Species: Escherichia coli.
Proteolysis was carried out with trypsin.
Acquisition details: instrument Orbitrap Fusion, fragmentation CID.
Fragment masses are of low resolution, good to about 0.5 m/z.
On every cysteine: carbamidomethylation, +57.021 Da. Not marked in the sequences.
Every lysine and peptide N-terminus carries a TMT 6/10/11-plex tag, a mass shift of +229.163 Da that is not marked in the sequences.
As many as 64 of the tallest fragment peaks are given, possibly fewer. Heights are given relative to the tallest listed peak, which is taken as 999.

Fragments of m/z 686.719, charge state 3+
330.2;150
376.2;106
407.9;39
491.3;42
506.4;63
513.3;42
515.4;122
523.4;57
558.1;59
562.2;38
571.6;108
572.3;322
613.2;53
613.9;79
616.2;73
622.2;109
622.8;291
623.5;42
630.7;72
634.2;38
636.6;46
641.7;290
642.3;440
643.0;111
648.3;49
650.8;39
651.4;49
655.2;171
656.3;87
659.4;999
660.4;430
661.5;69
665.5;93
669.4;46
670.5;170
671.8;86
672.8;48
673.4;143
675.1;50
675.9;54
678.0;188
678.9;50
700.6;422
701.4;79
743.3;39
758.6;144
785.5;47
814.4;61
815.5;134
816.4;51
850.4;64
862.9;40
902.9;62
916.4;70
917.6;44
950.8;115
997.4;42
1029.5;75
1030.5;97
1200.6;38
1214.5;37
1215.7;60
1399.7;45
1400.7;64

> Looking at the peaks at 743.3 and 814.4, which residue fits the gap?
The step is 71.1; alanine (A) has residue mass 71.0 and matches it.

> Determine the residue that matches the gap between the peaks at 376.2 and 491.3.
Delta = 115.1; match: aspartate (D) (residue mass 115.0).

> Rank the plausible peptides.
1. TPEWASQITGVPADK (confidence 99%)

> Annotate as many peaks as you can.
376.2 is y1 | 491.3 is y2 | 562.2 is y3 | 659.4 is y4 | 330.2 is y4^2 | 758.6 is y5 | 815.5 is y6 | 916.4 is y7 | 743.3 is b4 | 814.4 is b5 | 571.6 is b8^2 | 622.2 is b9^2 | 1399.7 is b11 | 700.6 is b11^2 | 515.4 is y8^2 or b7^2 | 642.3 is b10-18^2 or y4-17 | 660.4 is y4 isotope | 816.4 is y6 isotope | 917.6 is y7 isotope

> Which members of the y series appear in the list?
y1, y2, y3, y4, y5, y6 and y7.

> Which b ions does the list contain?
b4, b5, b8, b9 and b11.

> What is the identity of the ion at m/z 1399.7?
m/z: 1399.7 | Ion: b11 | Description: the first 11 residues (TPEWASQITGV), charge 1+